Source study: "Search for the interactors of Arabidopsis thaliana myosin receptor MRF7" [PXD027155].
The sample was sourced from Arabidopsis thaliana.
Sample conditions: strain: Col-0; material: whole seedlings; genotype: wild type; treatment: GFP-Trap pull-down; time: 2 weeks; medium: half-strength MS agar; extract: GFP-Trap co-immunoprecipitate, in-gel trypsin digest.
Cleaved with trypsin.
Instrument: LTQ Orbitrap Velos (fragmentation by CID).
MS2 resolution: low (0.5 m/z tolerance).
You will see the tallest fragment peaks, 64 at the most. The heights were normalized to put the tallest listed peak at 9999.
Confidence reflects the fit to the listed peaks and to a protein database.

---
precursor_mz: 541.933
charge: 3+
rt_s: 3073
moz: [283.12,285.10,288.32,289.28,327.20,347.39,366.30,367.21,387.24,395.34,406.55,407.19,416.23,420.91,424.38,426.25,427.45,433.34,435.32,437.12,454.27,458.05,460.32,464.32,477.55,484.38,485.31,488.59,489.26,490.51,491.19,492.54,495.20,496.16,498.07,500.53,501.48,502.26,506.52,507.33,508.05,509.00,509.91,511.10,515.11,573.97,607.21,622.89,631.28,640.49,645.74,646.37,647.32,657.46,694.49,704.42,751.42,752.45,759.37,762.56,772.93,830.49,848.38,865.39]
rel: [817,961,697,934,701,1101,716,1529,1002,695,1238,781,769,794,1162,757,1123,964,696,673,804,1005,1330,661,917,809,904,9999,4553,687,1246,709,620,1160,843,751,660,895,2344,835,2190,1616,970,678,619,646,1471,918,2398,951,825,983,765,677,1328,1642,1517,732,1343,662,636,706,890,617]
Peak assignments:
y2 288.32
y3 460.32
y4 607.21
y5 694.49
y6 751.42
y7 865.39
y7(2+) 433.34
y8(2+) 489.26
y11(2+) 640.49
y12(2+) 704.42
b6 646.37
b7 759.37
b3-H2O 327.20
y6 isotope 752.45
Possible sequences:
1) TDKPFGINGSM(+15.99)D(+57.02)LR, fairly confident
Modifications: oxidation on M11 and carbamidomethylation on D12
Molecular formula: C68H110N20O24S
Calculated mass: 1622.7723 Da
Bond coverage: 9 of 13
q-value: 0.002